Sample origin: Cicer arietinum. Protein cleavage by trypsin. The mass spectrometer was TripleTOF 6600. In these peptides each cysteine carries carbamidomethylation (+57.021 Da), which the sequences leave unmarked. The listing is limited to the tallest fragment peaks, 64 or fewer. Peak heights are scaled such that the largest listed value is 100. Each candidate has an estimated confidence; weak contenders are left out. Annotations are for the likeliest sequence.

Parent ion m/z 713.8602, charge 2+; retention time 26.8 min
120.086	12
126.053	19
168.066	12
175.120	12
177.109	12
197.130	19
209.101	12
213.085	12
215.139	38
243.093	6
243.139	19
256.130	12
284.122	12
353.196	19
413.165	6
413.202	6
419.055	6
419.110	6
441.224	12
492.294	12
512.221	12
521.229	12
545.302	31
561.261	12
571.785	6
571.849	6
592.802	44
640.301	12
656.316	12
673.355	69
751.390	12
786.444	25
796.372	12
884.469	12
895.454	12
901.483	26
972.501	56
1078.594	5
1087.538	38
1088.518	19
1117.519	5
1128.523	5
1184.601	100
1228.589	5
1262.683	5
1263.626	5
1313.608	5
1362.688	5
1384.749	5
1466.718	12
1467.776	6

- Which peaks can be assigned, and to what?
  175.120 [y_1], 545.302 [y_5], 673.355 [y_6], 786.444 [y_7], 901.483 [y_8], 972.501 [y_9], 1087.538 [y_10], 1184.601 [y_11], 592.802 [y_11++], 1313.608 [y_12], 215.139 [a_2], 213.085 [internal PD], 284.122 [internal PDA], 413.165 [internal EPDA]

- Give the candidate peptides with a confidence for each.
  IEPDADLQGVVDR (99%)

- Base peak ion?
  m/z: 1184.601 | Ion: y_11 | Description: the last 11 residues (PDADLQGVVDR), charge 1+

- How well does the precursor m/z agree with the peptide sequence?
  Taking 713.8623 as the calculated m/z, the error equals -2.9 ppm.